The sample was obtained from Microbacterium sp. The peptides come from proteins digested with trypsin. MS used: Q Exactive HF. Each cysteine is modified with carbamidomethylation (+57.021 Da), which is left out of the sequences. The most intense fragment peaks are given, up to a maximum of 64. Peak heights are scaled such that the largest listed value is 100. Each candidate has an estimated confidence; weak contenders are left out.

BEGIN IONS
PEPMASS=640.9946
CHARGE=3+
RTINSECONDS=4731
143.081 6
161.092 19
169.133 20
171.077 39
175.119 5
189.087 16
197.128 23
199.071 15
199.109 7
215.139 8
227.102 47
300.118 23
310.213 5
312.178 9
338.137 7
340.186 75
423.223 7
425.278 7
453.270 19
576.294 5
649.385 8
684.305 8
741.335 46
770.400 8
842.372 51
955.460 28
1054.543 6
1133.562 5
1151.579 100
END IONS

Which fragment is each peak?
a2 161.09; int(PV-CO) 169.13; b2-H2O 171.08; y1 175.12; b2 189.09; int(PV) 197.13; int(EP-CO) 199.11; int(LT) 215.14; int(EP) 227.10; b3-H2O 300.12; int(LPV) 310.21; y2 312.18; int(PEL) 340.19; int(PELL) 453.27; y11^2 576.29; y6 684.31; y7 741.34; b7 770.40; y8 842.37; y9 955.46; y10 1054.54; y11-H2O 1133.56; y11 1151.58

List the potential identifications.
TSEPELLPVLTGGGEEHR
Reliability: high

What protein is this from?
ABC transporter ATP-binding protein (NMQ05_07825, A0ACD4BAC0, Microbacterium maritypicum), residues 300 to 317 (other genes whose proteins hold it: 1).